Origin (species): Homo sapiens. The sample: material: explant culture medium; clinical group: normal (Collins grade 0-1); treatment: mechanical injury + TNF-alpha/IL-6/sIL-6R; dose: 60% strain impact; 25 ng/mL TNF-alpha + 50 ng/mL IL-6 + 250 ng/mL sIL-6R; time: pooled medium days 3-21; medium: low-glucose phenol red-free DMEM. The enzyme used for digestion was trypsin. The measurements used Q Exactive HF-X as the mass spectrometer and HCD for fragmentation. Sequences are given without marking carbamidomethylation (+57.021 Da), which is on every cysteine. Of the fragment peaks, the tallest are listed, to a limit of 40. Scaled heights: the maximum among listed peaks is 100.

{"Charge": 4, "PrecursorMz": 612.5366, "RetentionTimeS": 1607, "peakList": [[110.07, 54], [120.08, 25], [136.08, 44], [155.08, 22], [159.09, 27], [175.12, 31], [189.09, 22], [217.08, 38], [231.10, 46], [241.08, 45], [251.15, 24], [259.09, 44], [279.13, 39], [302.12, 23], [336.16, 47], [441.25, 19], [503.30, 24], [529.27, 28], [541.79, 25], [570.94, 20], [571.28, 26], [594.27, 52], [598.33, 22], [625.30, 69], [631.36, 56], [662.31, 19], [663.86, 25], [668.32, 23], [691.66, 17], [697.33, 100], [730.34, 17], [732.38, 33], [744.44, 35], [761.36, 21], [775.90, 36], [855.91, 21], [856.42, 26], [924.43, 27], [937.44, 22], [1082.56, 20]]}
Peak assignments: 697.33 y18+++, 625.30 y16+++, 631.36 y5, 110.07 H immonium, 231.10 a2, 241.08 b2-H2O, 259.09 b2, 136.08 Y immonium, 217.08 internal-SE, 775.90 y14++, 744.44 y6, 732.38 y13++, 175.12 y1, 856.42 y15++ isotope, 571.28 y15+++ isotope, 541.79 y10++, 663.86 y12++, 251.15 internal-HL, 503.30 y4, 668.32 y17+++, 598.33 y11++, 937.44 y16++, 189.09 internal-SE-CO, 855.91 y15++, 570.94 y15+++, 1082.56 y10, 441.25 y7++, 730.34 y19+++
Proposed sequence: EEVSEYCSHMIGSGHLQSLQR (firm, 99%)
Precursor error: +6.8 ppm
Bonds covered: 15 of 20
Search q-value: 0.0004
Neutral mass: 2446.117 Da
Specificity: one end was not made by the enzyme
Order not fixed by the main ion series: G12-G14, S18-Q20